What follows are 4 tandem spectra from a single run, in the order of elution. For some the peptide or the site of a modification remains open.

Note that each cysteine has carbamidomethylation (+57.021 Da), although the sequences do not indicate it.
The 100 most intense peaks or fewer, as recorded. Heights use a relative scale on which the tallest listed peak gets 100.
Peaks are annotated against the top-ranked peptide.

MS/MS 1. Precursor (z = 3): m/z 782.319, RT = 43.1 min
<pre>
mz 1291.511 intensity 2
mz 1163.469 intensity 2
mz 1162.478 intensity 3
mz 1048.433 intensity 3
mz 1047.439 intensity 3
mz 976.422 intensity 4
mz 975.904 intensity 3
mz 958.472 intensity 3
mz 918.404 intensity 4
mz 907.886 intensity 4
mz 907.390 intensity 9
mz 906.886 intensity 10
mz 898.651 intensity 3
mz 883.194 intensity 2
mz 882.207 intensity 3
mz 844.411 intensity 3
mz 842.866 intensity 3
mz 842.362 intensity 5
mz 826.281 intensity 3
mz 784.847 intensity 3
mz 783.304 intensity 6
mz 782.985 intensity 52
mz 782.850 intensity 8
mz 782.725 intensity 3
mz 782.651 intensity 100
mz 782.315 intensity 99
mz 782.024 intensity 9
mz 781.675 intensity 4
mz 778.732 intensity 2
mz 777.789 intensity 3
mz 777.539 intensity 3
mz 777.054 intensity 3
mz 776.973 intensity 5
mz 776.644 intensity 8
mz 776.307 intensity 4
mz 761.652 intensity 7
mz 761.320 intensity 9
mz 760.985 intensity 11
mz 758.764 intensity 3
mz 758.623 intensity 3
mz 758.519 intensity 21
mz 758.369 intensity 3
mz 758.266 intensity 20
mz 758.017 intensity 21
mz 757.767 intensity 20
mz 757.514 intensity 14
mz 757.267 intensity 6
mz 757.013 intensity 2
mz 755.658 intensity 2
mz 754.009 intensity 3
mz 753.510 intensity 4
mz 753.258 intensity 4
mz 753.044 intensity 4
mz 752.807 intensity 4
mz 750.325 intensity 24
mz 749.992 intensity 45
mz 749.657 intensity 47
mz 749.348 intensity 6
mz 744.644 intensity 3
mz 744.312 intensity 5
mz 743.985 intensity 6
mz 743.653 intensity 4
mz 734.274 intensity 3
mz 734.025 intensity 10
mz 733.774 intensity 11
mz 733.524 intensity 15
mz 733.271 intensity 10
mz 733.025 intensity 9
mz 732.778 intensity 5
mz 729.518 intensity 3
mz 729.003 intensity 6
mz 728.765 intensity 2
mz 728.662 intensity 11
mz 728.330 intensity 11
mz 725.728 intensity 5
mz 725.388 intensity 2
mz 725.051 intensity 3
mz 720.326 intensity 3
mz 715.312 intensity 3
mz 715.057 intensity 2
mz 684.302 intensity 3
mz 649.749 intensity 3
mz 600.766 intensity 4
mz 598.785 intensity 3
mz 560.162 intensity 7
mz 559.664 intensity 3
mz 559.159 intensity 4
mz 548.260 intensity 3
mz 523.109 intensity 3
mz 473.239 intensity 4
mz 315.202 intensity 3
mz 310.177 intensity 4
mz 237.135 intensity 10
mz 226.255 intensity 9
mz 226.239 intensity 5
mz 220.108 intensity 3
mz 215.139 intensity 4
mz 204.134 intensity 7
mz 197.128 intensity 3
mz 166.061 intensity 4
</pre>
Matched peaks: 204.13: y2 +GK, 684.30: y6, 918.40: y8 +SF, 1047.44: y9 +E, 1162.48: y10 +D, 1291.51: y11 +E, 649.75: b11²⁺, 600.77: b11-H3PO4²⁺, 749.66: precursor-H3PO4³⁺, 760.99: precursor-CH4SO³⁺, 776.31: precursor-H2O³⁺, 776.64: precursor-NH3³⁺, 782.32: precursor³⁺, 749.99: precursor-H3PO4³⁺ 13C, 750.33: precursor-H3PO4³⁺ 13C2, 761.32: precursor-CH4SO³⁺ 13C, 761.65: precursor-CH4SO³⁺ 13C2, 776.97: precursor-NH3³⁺ 13C, 782.65: precursor³⁺ 13C, 782.99: precursor³⁺ 13C2
Best candidate: DAQRNS(ph)SSKEDESFGM(ox)FEGK
Chance of being right: 0.55
Other candidates: DAQRNSSS(ph)KEDESFGM(ox)FEGK 0.20; DAQRNSS(ph)SKEDESFGM(ox)FEGK 0.20
The doubt is over which residue is modified.

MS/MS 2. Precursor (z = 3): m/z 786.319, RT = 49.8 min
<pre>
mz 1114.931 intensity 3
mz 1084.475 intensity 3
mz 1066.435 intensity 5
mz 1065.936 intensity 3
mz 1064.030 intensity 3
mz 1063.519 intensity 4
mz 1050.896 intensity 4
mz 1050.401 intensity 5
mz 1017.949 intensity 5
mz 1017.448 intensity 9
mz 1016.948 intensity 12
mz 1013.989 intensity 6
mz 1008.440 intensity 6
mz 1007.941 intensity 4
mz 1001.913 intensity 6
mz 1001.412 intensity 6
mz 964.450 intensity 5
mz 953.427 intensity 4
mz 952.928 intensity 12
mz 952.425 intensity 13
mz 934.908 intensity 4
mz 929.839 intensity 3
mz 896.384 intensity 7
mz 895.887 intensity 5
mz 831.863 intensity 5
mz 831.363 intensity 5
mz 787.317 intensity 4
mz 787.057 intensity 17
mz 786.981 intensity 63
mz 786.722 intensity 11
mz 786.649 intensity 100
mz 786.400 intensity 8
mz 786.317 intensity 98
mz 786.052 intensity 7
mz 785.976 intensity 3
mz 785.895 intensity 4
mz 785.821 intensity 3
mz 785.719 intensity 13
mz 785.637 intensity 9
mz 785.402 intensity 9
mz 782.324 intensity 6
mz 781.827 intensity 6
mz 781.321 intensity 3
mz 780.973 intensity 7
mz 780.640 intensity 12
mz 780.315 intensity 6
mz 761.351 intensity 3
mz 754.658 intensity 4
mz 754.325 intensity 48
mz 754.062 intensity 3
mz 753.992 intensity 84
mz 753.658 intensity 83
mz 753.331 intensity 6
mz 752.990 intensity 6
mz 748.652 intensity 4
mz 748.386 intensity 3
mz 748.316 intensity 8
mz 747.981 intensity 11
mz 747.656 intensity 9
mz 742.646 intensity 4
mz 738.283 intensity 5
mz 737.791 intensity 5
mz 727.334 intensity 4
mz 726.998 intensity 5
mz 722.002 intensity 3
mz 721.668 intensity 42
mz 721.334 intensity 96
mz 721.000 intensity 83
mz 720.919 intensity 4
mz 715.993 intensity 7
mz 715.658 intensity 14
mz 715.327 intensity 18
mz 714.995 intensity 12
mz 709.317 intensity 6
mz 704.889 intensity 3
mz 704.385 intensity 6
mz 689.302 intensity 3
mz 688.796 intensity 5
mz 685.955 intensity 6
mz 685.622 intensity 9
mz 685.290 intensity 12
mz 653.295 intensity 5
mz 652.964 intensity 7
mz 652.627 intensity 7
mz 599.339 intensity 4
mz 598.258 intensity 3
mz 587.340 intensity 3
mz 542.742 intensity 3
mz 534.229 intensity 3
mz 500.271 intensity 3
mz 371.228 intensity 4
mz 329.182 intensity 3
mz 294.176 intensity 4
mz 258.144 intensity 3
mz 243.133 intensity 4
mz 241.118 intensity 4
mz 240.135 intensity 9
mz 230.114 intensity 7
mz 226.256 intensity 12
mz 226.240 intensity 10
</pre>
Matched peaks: 587.34: y4, 1050.40: y16²⁺, 1114.93: y17²⁺ +E, 258.14: b2 +KE, 371.23: b3 +I, 500.27: b4 +E, 599.34: b5 +V, 737.79: y11-H3PO4²⁺, 1001.41: y16-H3PO4²⁺, 1065.94: y17-H3PO4²⁺, 240.14: b2-H2O, 241.12: b2-NH3, 753.66: precursor-H3PO4³⁺, 780.32: precursor-H2O³⁺, 780.64: precursor-NH3³⁺, 786.32: precursor³⁺, 753.99: precursor-H3PO4³⁺ 13C, 754.33: precursor-H3PO4³⁺ 13C2, 754.66: precursor-H3PO4³⁺ 13C3, 780.97: precursor-NH3³⁺ 13C, 786.65: precursor³⁺ 13C, 786.98: precursor³⁺ 13C2, 787.32: precursor³⁺ 13C3, 1001.91: y16-H3PO4²⁺ 13C, 1050.90: y16²⁺ 13C, 1066.44: y17-H3PO4²⁺ 13C
Best candidate: KEIEVADY(ph)ESS(ph)DEDRHFK
Chance of being right: 0.50
Other candidates: KEIEVADY(ph)ES(ph)SDEDRHFK 0.35; KEIEVADYES(ph)S(ph)DEDRHFK 0.15
The doubt is over which residue is modified.

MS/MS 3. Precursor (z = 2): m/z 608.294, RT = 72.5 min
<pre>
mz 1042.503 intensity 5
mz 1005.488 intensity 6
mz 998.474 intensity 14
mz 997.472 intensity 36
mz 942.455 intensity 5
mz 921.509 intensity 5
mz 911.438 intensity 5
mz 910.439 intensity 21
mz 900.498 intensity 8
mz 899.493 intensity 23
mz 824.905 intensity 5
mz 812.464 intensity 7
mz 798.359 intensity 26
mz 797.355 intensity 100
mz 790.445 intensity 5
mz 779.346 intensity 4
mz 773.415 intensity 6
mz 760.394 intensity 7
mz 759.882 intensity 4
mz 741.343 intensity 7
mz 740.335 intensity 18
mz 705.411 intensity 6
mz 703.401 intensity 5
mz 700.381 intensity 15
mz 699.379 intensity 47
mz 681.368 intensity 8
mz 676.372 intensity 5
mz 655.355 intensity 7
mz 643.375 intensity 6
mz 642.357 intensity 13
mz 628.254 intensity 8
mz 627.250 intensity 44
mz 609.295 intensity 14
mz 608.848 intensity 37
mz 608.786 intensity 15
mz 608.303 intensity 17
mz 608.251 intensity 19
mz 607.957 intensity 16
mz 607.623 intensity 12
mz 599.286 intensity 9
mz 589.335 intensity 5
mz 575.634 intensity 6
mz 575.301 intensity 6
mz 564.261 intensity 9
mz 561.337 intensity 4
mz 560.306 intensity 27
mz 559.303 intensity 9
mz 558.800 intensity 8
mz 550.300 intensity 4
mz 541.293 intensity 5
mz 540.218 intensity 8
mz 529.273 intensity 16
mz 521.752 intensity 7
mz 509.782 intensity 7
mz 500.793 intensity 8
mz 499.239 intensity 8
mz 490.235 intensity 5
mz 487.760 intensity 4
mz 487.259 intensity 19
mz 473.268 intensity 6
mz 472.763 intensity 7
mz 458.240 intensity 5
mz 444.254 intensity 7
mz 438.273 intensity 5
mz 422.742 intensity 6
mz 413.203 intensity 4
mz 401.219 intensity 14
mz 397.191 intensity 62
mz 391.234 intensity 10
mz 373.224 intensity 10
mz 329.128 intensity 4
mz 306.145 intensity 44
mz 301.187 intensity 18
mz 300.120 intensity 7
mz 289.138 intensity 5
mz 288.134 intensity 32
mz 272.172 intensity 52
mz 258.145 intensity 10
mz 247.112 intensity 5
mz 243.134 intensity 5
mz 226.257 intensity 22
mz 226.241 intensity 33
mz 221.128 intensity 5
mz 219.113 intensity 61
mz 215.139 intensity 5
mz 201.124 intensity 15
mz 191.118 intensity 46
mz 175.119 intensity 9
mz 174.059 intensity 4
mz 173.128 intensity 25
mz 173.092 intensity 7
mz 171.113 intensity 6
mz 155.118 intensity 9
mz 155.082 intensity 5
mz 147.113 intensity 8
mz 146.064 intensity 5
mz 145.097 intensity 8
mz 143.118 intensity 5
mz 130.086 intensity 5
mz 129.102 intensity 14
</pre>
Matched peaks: 175.12: y1 +R, 272.17: y2 +P, 540.22: y4 +TS(ph), 627.25: y5 +S, 740.34: y6 +L, 797.36: y7 +G, 910.44: y8 +L, 997.47: y9 +S, 499.24: y9²⁺, 219.11: b2 +FA, 306.15: b3 +S, 589.34: b6 +LGL, 676.37: b7 +S, 529.27: y5-H3PO4, 642.36: y6-H3PO4, 699.38: y7-H3PO4, 779.35: y7-H2O, 812.46: y8-H3PO4, 899.49: y9-H3PO4, 490.24: y9-H2O²⁺, 288.13: b3-H2O, 401.22: b4-H2O, 458.24: b5-H2O, 191.12: a2, 561.34: a6, 559.30: precursor-H3PO4²⁺, 599.29: precursor-H2O²⁺, 143.12: int. LG-CO, 171.11: int. LG, 173.13: int. SL-CO, 201.12: int. SL, 258.15: int. SLG, 289.14: b3-H2O 13C, 628.25: y5 13C, 700.38: y7-H3PO4 13C, 741.34: y6 13C, 798.36: y7 13C, 900.50: y9-H3PO4 13C, 911.44: y8 13C, 998.47: y9 13C
Best candidate: FASLGLSTS(ph)PR
Chance of being right: 0.98
Intensity explained: 57%

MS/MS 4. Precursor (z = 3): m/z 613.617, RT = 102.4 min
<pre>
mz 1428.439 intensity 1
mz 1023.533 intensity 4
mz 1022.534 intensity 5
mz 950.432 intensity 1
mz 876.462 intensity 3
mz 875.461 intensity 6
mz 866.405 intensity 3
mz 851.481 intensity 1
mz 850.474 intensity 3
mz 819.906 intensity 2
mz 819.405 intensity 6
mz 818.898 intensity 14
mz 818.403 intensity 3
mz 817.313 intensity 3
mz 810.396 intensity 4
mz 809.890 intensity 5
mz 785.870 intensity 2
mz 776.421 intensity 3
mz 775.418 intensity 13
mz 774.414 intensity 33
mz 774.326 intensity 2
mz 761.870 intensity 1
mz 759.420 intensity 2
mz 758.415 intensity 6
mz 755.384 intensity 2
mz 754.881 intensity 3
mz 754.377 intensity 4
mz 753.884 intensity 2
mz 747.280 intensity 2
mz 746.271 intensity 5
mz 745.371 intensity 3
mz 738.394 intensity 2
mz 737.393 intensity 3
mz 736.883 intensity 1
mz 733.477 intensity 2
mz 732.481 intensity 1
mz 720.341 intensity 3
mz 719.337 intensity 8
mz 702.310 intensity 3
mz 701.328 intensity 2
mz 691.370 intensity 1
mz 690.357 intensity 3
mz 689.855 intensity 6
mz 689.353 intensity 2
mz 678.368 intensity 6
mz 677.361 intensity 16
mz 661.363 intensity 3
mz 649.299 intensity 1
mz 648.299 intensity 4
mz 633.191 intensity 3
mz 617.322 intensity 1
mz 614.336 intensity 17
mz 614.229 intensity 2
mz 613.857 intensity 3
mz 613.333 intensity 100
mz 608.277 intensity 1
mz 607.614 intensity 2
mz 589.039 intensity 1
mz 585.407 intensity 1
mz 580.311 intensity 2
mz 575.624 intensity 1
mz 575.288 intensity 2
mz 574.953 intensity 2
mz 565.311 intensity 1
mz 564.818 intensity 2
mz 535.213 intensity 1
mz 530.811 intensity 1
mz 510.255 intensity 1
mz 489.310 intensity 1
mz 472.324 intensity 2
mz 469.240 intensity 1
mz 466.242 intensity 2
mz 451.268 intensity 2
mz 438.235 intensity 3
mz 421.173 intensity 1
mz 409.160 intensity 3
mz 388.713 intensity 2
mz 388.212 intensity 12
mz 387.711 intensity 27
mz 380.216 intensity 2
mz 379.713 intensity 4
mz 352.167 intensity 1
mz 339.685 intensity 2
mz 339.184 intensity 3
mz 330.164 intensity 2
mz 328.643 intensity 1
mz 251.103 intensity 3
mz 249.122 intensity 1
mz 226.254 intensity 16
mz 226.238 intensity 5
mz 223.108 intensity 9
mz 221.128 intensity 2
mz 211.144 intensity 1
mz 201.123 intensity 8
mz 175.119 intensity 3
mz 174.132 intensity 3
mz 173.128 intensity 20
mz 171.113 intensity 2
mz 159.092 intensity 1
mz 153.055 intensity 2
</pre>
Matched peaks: 175.12: y1 +R, 451.27: y3 +YL, 580.31: y4 +E, 677.36: y5 +P, 339.18: y5²⁺, 774.41: y6 +P, 387.71: y6²⁺, 875.46: y7 +T, 438.24: y7²⁺, 1022.53: y8 +F, 251.10: b2 +SY, 633.19: b5 +S(ph)TN, 746.27: b6 +L, 817.31: b7 +A, 785.87: y13-H2O²⁺, 421.17: b4-H3PO4, 535.21: b5-H3PO4, 648.30: b6-H3PO4, 719.34: b7-H3PO4, 866.41: b8-H3PO4, 223.11: a2, 607.61: precursor-H2O³⁺, 221.13: int. FT-CO, 249.12: int. FT, 339.69: y5²⁺ 13C, 388.21: y6²⁺ 13C, 388.71: y6²⁺ 13C2, 649.30: b6-H3PO4 13C, 678.37: y5 13C, 720.34: b7-H3PO4 13C, 747.28: b6 13C, 775.42: y6 13C, 776.42: y6 13C2, 876.46: y7 13C, 1023.53: y8 13C
Best candidate: SYS(ph)TNLAFTPPEYLR
Chance of being right: 0.70
Other candidates: SYST(ph)NLAFTPPEYLR 0.25; S(ph)YSTNLAFTPPEYLR 0.05
The doubt is over which residue is modified.
Probable second peptide in the scan: SLEEGDDDDKFLALLR (3+), giving 201.12: b2, 330.16: b3, 472.32: y4, 585.41: y5, 732.48: y6

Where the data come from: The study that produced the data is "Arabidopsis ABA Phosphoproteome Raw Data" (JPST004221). The sample was taken from Arabidopsis thaliana. Phosphopeptides enriched by HAMMOC (hydroxy acid-modified metal oxide chromatography); label-free quantification by data-dependent acquisition on a Q Exactive. The sample: strain: Col-0; genotype: wild type; material: root; treatment: abscisic acid (ABA); dose: 50 µM; time: 0 min; extract: phosphopeptide enrichment (HAMMOC). Enzyme used for proteolysis: trypsin. Which instrument and fragmentation? Q Exactive and HCD.